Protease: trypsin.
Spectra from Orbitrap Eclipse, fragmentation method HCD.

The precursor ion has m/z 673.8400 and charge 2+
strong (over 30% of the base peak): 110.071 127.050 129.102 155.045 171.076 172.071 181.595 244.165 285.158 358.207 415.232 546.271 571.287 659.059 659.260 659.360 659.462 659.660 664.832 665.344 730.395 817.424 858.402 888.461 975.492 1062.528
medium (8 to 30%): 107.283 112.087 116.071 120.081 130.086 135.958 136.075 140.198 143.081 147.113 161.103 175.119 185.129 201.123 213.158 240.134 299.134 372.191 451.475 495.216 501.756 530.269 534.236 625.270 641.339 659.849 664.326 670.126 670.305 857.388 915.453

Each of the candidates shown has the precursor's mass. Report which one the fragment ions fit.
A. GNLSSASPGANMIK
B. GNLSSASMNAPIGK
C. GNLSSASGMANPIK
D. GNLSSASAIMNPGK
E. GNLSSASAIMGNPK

E

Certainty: 0.99
Assignments: 147.113 -> y1 | 244.165 -> y2 | 358.207 -> y3 | 415.232 -> y4 | 546.271 -> y5 | 659.360 -> y6 | 730.395 -> y7 | 817.424 -> y8 | 888.461 -> y9 | 975.492 -> y10 | 1062.528 -> y11 | 172.071 -> b2 | 285.158 -> b3 | 372.191 -> b4 | 129.102 -> y1-H2O | 130.086 -> y1-NH3 | 155.045 -> b2-NH3 | 670.305 -> b8-H2O | 664.832 -> parent-H2O++ | 185.129 -> int. AI | 201.123 -> int. LS